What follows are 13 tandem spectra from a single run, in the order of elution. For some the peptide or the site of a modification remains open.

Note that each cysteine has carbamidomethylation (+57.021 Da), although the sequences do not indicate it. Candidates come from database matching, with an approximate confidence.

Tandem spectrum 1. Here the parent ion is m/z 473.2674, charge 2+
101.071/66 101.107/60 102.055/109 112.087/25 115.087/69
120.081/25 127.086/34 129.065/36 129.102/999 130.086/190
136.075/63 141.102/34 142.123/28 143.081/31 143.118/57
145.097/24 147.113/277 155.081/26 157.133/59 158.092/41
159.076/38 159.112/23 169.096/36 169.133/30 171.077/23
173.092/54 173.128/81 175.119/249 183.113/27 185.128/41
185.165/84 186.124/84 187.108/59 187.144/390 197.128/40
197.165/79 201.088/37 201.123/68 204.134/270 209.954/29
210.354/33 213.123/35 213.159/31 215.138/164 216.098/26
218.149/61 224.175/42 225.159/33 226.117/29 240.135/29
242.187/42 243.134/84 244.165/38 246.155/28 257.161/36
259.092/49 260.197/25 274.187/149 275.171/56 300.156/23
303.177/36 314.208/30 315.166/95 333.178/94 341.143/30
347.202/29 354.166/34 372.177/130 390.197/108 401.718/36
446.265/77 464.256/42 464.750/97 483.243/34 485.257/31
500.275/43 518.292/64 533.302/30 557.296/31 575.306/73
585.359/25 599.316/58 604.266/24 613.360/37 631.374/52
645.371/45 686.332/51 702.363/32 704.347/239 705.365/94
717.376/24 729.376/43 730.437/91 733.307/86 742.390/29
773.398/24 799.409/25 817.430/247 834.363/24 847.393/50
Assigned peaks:
147.113 y1 +K
260.197 y2 +L
446.265 y4 +GE
575.306 y5 +E
704.347 y6 +E
817.430 y7 +I
242.187 b2 +KI
500.275 b4 +EE
557.296 b5 +G
686.332 b6 +E
799.409 b7 +L
129.102 y1-H2O
130.086 y1-NH3
224.175 b2-H2O
225.159 b2-NH3
483.243 b4-NH3
101.107 a1
464.256 parent-H2O++
464.750 parent-NH3++
300.156 internal GEL
354.166 internal IEE-H2O
372.177 internal IEE
102.055 E immonium
Suggested sequence: KIEEGELK (0.90); KLELEGEK (0.05)
Another sequence also explains some of the peaks.
Precursor error: +2.5 ppm
Order not fixed by the main ion series: none

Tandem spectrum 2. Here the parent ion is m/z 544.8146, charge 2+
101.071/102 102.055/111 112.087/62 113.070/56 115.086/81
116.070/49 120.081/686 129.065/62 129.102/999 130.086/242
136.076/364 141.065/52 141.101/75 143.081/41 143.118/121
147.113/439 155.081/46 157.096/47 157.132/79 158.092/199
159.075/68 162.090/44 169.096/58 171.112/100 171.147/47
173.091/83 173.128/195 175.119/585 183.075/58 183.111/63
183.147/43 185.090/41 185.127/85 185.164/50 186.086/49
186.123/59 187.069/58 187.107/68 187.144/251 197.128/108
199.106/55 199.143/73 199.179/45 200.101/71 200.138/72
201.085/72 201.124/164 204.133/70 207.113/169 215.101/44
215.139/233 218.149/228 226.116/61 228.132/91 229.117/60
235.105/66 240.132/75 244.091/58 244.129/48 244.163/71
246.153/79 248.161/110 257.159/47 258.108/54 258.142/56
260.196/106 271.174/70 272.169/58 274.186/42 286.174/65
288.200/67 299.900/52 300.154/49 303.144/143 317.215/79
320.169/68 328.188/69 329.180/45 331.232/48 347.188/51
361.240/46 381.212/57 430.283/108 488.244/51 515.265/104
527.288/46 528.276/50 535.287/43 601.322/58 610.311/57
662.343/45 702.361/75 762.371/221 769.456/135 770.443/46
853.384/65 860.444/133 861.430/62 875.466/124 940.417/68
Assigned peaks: no assignments
Suggested sequence: no reliable match

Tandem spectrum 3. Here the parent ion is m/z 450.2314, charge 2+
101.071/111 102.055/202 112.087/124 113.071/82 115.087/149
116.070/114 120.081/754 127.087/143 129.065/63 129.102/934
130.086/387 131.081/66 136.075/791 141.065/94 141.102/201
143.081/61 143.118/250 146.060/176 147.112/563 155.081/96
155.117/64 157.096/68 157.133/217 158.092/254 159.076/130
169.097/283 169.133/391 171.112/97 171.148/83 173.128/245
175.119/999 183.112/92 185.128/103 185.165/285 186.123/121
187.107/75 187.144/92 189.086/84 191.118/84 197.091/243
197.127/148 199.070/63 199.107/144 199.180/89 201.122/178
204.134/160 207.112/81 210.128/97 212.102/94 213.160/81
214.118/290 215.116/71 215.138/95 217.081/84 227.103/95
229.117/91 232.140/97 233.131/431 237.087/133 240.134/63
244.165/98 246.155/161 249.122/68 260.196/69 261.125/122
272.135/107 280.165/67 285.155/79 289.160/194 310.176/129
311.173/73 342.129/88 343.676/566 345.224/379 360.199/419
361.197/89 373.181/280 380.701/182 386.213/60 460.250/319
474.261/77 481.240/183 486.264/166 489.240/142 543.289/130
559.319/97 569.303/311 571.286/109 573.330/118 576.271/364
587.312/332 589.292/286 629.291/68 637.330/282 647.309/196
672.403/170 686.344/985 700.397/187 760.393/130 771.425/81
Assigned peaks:
175.119 y1 +R
232.140 y2 +G
345.224 y3 +L
460.250 y4 +D
589.292 y5 +E
686.344 y6 +P
343.676 y6++
214.118 b2 +VN
311.173 b3 +P
158.092 y1-NH3
215.116 y2-NH3
571.286 y5-H2O
197.091 b2-NH3
186.123 a2
342.129 internal PED
102.055 E immonium
112.087 R-NH3 immonium
Suggested sequence: VNPEDLGR (0.99)
Precursor error: -2.9 ppm
Order not fixed by the main ion series: V1-N2

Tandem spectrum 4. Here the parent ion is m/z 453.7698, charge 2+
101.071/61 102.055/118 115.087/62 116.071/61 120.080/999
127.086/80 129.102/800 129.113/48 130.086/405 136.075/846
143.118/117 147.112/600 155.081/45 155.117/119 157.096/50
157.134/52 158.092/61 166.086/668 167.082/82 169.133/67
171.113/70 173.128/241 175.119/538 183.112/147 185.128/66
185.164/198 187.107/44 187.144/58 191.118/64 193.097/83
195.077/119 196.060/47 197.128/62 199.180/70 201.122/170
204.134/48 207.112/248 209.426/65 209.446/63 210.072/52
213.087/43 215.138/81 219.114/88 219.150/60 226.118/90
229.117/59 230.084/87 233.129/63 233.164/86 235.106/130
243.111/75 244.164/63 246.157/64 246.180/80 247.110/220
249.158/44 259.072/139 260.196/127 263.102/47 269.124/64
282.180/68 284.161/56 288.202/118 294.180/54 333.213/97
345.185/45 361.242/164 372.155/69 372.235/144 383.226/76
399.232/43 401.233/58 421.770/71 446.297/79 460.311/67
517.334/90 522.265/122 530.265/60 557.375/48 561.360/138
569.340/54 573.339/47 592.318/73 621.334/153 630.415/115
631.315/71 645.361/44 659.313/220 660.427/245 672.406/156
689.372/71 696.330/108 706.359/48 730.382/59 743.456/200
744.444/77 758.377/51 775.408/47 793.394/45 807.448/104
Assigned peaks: no assignments
Suggested sequence: unknown

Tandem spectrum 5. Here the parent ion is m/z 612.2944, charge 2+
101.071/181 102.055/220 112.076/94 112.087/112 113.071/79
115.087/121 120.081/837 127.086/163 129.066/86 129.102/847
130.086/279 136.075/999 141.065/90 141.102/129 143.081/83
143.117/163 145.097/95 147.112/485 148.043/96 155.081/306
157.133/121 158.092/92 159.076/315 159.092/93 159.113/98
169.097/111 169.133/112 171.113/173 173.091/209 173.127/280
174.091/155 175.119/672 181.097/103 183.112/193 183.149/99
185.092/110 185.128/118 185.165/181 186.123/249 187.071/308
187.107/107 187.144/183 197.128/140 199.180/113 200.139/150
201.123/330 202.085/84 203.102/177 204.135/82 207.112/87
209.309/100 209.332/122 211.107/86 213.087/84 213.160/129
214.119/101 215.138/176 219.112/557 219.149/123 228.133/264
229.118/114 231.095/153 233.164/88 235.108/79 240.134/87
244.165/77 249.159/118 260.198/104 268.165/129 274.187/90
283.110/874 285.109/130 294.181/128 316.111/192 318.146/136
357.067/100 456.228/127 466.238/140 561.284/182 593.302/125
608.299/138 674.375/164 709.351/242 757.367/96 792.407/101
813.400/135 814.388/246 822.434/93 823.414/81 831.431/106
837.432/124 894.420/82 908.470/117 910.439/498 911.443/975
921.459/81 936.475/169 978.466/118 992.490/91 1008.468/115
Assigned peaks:
147.112 y1 +K
561.284 y5
674.375 y6 +L
837.432 y7 +Y
908.470 y8 +A
187.071 b2 +DA
316.111 b3 +E
129.102 y1-H2O
130.086 y1-NH3
159.076 a2
102.055 E immonium
136.075 Y immonium
Suggested sequence: DAEAYLGEEVK (0.85)
Precursor error: +2.0 ppm
Order not fixed by the main ion series: D1-A2, G7-V10

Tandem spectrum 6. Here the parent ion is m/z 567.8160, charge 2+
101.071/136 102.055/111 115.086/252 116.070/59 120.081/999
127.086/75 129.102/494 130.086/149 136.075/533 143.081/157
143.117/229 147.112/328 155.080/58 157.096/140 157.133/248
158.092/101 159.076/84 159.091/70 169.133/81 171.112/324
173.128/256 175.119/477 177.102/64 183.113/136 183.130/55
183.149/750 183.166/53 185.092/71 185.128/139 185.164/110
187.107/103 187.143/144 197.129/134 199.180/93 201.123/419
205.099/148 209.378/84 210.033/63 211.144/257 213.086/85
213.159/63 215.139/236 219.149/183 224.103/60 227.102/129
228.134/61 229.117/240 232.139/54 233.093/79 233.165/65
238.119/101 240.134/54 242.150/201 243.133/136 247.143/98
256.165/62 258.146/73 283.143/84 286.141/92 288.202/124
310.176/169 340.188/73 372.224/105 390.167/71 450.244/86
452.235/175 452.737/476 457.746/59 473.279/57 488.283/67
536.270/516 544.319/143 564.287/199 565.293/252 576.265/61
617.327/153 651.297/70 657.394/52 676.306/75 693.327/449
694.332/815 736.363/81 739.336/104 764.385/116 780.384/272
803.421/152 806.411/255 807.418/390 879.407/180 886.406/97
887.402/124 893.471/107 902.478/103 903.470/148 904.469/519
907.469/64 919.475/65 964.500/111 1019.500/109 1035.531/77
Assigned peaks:
175.119 y1 +R
288.202 y2 +L
488.283 y4 +AE
617.327 y5 +E
780.384 y6 +Y
893.471 y7 +L
964.500 y8 +A
171.112 b2 +VA
242.150 b3 +A
158.092 y1-NH3
143.117 a2
102.055 E immonium
136.075 Y immonium
Suggested sequence: VAALYEAELR (0.95)
Precursor error: +8.3 ppm
Order not fixed by the main ion series: V1-A2, A7-E8

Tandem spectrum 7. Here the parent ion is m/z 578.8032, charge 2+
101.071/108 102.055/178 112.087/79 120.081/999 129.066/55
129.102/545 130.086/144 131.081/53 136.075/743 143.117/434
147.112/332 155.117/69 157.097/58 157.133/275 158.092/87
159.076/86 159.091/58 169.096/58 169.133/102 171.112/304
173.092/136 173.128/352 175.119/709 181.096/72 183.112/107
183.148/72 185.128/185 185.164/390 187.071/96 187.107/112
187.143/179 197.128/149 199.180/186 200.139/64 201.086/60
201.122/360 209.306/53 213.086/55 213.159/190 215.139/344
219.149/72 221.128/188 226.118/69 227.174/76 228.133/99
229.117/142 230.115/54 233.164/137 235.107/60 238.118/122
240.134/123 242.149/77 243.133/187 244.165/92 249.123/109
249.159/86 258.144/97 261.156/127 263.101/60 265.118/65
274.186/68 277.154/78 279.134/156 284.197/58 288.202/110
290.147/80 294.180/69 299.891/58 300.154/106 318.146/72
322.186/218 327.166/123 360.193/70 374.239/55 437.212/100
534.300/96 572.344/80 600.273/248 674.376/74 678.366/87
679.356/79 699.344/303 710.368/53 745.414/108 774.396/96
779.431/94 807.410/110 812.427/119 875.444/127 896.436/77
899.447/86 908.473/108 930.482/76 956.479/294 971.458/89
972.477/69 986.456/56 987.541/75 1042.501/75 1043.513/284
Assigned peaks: no assignments
Suggested sequence: unknown

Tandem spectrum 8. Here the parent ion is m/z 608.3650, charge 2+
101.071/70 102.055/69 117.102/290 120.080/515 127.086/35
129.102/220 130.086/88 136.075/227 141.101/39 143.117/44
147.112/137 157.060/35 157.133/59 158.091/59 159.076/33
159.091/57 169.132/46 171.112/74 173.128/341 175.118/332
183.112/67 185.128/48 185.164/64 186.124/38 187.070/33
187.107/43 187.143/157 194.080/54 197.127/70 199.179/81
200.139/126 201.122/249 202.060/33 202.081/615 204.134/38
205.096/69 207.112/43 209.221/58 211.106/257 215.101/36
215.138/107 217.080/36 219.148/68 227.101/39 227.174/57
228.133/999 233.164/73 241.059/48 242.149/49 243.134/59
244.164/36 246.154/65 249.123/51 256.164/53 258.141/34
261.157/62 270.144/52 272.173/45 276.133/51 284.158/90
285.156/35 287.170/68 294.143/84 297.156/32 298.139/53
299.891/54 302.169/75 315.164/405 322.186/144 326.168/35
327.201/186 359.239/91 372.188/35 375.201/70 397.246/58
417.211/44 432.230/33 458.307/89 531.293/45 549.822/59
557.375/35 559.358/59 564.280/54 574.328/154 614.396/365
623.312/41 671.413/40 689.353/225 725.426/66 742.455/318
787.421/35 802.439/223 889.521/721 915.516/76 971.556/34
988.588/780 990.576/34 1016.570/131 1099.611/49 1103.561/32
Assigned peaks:
175.118 y1 +R
246.154 y2 +A
359.239 y3 +I
458.307 y4 +V
557.375 y5 +V
614.396 y6 +G
742.455 y7 +Q
889.521 y8 +F
988.588 y9 +V
228.133 b2 +VQ
327.201 b3 +V
158.091 y1-NH3
725.426 y7-NH3
971.556 y9-NH3
211.106 b2-NH3
200.139 a2
157.133 internal IA-CO
185.128 internal IA
256.164 internal GVV
276.133 internal FQ
285.156 internal QGV
375.201 internal QVF
101.071 Q immonium
120.080 F immonium
Suggested sequence: VQVFQGVVIAR (0.99)
Precursor error: +1.6 ppm
Order not fixed by the main ion series: V1-Q2

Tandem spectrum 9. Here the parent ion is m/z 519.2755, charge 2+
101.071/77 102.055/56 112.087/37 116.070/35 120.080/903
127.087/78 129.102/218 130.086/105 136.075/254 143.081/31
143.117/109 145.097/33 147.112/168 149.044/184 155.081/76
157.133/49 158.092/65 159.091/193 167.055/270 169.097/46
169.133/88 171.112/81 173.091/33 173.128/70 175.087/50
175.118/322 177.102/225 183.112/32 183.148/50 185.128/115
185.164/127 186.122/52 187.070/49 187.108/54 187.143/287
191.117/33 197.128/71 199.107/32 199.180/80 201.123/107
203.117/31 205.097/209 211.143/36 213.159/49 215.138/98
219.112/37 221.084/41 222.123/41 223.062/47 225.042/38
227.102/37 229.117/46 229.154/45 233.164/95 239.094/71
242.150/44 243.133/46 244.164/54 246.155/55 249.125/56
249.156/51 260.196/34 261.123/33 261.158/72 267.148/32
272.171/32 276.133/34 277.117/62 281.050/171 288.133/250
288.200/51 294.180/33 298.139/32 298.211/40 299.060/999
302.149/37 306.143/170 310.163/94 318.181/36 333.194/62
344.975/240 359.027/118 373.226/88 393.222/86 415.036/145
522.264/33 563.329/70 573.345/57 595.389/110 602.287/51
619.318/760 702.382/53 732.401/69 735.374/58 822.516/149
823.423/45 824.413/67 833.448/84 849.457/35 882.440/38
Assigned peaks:
175.118 y1 +R
393.222 y3 +AF
522.264 y4 +E
619.318 y5 +P
310.163 y5++
732.401 y6 +I
833.448 y7 +T
205.097 b2 +GF
306.143 b3 +T
158.092 y1-NH3
602.287 y5-NH3
288.133 b3-H2O
177.102 a2
298.139 internal PEA
102.055 E immonium
112.087 R-NH3 immonium
120.080 F immonium
Suggested sequence: GFTIPEAFR (0.90)
Precursor error: +2.2 ppm
Order not fixed by the main ion series: G1-F2, A7-F8

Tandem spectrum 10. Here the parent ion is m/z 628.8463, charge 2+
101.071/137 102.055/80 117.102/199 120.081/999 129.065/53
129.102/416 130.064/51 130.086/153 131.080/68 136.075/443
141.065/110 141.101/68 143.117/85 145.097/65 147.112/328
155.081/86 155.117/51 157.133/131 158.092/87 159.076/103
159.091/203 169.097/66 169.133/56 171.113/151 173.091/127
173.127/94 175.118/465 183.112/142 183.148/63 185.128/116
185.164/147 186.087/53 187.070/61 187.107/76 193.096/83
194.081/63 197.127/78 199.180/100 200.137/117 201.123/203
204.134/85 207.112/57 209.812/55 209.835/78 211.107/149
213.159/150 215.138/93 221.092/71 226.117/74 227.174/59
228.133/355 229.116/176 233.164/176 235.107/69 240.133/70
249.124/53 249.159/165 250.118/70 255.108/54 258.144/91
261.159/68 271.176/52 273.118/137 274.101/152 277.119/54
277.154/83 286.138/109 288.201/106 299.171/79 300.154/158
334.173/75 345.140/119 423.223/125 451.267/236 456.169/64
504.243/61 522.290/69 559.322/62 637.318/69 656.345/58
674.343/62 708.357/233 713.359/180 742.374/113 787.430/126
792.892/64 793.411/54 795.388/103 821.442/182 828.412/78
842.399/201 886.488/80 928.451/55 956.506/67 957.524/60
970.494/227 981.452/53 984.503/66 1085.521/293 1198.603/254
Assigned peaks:
175.118 y1 +R
559.322 y5
674.343 y6 +D
787.430 y7 +L
886.488 y8 +V
957.524 y9 +A
229.116 b2 +LD
300.154 b3 +A
158.092 y1-NH3
656.345 y6-H2O
211.107 b2-H2O
201.123 a2
102.055 E immonium
Suggested sequence: LDAAVLDEVVGR (0.90)
Precursor error: +0.7 ppm
Order not fixed by the main ion series: L1-D2, E8-G11
Looks chimeric with: INATGNILDKEFDYLR/3 at m/z 628.00, with b2 228.133, y2 288.201, b3 299.171, y3 451.267, y5 713.359, y6 842.399, y7 970.494, y8 1085.521, y9 1198.603

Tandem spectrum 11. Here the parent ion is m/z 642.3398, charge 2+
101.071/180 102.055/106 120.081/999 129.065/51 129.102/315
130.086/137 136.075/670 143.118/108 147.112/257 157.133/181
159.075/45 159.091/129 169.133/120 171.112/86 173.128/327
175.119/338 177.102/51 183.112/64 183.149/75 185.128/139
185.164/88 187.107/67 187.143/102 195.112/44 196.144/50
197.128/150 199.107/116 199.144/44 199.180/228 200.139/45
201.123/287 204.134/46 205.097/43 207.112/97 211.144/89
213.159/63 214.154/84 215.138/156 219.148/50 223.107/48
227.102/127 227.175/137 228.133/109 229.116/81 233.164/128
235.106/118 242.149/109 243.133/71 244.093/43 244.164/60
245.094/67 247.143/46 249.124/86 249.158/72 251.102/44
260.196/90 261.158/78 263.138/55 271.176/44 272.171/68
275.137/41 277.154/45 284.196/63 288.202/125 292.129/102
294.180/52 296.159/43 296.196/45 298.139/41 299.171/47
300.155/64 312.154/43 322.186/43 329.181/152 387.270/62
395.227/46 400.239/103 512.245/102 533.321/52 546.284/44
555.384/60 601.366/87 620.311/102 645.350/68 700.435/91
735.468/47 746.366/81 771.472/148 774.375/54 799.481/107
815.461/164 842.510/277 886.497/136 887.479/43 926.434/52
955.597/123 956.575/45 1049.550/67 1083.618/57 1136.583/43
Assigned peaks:
175.119 y1 +R
288.202 y2 +I
546.284 y4 +EE
645.350 y5 +V
815.461 y7 +GL
886.497 y8 +A
1049.550 y9 +Y
1136.583 y10 +S
235.106 b2 +FS
271.176 y2-NH3
207.112 a2
242.149 internal AGL
292.129 internal YAG
102.055 E immonium
120.081 F immonium
136.075 Y immonium
Suggested sequence: FSYAGLVEEIR (0.95)
Precursor error: +7.2 ppm
Order not fixed by the main ion series: G5-L6
Looks chimeric with: TVQIAAVVDVIR/2 at m/z 642.39, with b2 201.123, b3 329.181, y3 387.270, y5 601.366, y6 700.435, y7 771.472, y8 842.510

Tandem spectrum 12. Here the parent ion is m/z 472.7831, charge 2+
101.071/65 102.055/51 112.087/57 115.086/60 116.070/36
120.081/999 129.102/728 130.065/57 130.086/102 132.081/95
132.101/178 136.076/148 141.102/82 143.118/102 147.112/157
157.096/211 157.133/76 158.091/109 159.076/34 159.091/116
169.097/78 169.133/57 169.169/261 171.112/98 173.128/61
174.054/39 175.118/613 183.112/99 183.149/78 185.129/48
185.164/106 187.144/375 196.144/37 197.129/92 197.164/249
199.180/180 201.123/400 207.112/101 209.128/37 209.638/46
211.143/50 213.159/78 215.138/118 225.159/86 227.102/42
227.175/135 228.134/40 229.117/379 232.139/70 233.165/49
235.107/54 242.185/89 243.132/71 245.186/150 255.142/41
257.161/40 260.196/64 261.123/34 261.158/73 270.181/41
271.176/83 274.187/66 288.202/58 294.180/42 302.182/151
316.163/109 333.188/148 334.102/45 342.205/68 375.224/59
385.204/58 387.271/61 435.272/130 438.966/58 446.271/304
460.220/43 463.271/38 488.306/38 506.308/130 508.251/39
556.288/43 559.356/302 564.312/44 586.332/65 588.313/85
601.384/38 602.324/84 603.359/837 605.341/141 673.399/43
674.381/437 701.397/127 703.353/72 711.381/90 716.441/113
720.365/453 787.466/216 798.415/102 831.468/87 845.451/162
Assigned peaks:
175.118 y1 +R
288.202 y2 +L
435.272 y3 +F
506.308 y4 +A
603.359 y5 +P
302.182 y5++
716.441 y6 +I
831.468 y7 +D
229.117 b2 +LD
342.205 b3 +I
158.091 y1-NH3
271.176 y2-NH3
586.332 y5-NH3
201.123 a2
316.163 internal PAF
112.087 R-NH3 immonium
120.081 F immonium
Suggested sequence: LDIPAFLR (0.98)
Precursor error: +2.7 ppm
Order not fixed by the main ion series: none

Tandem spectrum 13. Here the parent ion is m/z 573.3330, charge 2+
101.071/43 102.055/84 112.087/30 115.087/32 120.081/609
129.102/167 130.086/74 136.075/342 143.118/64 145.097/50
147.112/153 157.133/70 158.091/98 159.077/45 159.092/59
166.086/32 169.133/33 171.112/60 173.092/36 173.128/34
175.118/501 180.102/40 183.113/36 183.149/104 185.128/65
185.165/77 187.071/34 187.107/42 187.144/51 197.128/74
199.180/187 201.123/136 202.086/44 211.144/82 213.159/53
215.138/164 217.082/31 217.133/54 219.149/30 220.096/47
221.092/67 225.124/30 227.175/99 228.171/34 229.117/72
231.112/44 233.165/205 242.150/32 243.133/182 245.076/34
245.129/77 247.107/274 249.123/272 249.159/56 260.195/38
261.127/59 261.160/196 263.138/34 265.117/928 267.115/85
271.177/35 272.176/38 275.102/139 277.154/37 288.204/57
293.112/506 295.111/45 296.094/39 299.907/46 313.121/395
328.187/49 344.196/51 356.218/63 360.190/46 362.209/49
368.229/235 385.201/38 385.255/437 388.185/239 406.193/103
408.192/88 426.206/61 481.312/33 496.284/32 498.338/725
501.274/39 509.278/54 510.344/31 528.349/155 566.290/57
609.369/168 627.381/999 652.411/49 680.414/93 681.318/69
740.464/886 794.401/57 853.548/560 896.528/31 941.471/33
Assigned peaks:
175.118 y1 +R
288.204 y2 +L
385.255 y3 +P
498.338 y4 +L
627.381 y5 +E
740.464 y6 +L
853.548 y7 +L
293.112 b2 +EY
406.193 b3 +L
158.091 y1-NH3
271.177 y2-NH3
368.229 y3-NH3
481.312 y4-NH3
609.369 y5-H2O
275.102 b2-H2O
388.185 b3-H2O
501.274 b4-H2O
102.055 a1
265.117 a2
183.149 internal LP-CO
199.180 internal LL-CO
211.144 internal LP
215.138 internal LE-CO
225.124 internal LE-H2O
227.175 internal LL
243.133 internal LE
249.159 internal YL-CO
277.154 internal YL
356.218 internal LLE
112.087 R-NH3 immonium
136.075 Y immonium
Suggested sequence: EYLLELPLR (0.98)
Precursor error: +2.0 ppm
Order not fixed by the main ion series: E1-Y2

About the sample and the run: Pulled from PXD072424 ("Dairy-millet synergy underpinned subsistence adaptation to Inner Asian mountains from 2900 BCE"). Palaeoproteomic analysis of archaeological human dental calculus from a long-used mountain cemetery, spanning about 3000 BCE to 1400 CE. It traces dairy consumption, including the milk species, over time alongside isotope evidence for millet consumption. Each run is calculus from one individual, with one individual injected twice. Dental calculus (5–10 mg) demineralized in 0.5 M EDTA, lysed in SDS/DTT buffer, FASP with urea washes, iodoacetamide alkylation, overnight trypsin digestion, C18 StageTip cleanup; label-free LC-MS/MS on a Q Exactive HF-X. Sample details: organism: Homo sapiens; material: dental calculus; extract: EDTA demineralization, FASP tryptic digest. The digest was prepared with trypsin.